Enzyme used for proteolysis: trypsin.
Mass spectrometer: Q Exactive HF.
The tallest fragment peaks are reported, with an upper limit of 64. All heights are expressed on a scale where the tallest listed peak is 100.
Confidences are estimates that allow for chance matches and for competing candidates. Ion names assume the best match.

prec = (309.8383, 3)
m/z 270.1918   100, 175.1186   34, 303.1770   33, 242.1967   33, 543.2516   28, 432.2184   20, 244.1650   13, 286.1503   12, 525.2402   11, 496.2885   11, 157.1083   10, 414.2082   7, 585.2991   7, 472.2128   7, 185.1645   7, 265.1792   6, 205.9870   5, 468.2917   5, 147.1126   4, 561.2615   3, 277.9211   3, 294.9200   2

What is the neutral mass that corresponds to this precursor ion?
Take the m/z, subtract 1.00728, multiply what remains by 3, and you get 926.493 Da.

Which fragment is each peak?
ion	m/z
y1 +R	175.1186
y2 +Q	303.1770
y3 +E	432.2184
y4 +E	561.2615
b2 +RL	270.1918
b4 +PE	496.2885
y1-H2O	157.1083
y2-NH3	286.1503
y3-H2O	414.2082
y4-H2O	543.2516
a2	242.1967
a4	468.2917

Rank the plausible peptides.
- RLPEEQR (98%)

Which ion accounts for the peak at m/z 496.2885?
m/z 496.2885 is identified as b4, representing the first 4 residues (RLPE), charge 1+.

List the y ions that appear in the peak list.
y1, y2, y3 and y4.

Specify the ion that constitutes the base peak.
The peak at m/z 270.1918 is b2: the first 2 residues (RL), charge 1+.